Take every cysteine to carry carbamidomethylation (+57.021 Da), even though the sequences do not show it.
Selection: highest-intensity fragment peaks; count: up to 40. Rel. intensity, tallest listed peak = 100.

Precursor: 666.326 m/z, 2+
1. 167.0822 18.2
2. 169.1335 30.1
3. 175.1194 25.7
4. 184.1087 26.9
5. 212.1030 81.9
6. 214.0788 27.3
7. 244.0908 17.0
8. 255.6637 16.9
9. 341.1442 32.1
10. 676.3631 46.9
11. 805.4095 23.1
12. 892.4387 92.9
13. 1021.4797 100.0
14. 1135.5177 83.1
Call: VPNESETAETVR, probability 0.99
Modified residues: none; Matched intensity: 90%; Bonds covered: 6 of 11; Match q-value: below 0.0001; Order not shown by the fragments: V1-P2, T7-V11
Annotated peaks: [(169.1335, "a2"), (175.1194, "y1"), (184.1087, "int. PN-CO"), (212.1030, "int. PN"), (244.0908, "int. NE"), (341.1442, "int. PNE"), (676.3631, "y6"), (805.4095, "y7"), (892.4387, "y8"), (1021.4797, "y9"), (1135.5177, "y10")]

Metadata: Material from Microbacterium sp. LEw-1055 was analysed. Experimental condition: strain: Viu22. Peptides were produced with trypsin as the protease. The instrument in this experiment was Q Exactive HF.